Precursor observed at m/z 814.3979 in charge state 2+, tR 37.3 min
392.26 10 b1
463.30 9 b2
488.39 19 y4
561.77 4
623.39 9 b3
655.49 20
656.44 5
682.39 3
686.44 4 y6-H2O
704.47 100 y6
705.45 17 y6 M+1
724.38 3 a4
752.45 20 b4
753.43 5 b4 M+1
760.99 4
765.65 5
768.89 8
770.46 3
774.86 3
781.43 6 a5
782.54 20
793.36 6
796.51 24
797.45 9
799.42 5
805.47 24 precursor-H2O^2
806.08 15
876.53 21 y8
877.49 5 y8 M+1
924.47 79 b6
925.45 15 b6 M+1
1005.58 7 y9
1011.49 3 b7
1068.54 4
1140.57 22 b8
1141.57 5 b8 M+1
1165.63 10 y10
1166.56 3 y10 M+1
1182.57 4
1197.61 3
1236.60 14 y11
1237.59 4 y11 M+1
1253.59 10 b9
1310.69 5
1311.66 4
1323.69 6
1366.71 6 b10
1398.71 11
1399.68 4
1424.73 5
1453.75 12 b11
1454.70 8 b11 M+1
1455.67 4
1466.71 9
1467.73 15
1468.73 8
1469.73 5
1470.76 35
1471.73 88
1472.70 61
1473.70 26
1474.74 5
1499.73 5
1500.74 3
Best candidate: [+304.2071]-SAC[+57.0215]EGDSELLSR - very high
Theoretical neutral mass: 1626.7844 Da | Precursor error: -1.9 ppm | Share of listed intensity explained: 50% | Bond coverage: 10 of 11 | Protein's organism: Homo sapiens | Observed mass: 1626.781 Da

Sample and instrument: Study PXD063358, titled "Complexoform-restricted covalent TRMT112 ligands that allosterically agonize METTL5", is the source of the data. Sample source (organism): Homo sapiens. The sample: strain: Ramos; material: cells; extract: streptavidin enrichment of probe-labelled proteins (protein-directed ABPP); method: TMT multiplex, MS3, Orbitrap; multiplexed conditions: DMSO or competitors FWG-1A, FWG-1B, FWG-2A, FWG-2B (50 µM, 3 h) followed by alkyne probes FWG-3A, FWG-3B, FWG-4A, FWG-4B (10 µM, 1 h); fraction: 03. The peptides come from proteins digested with trypsin. Fragmentation | CID. Low-resolution MS/MS; allow 0.5 m/z on fragment masses.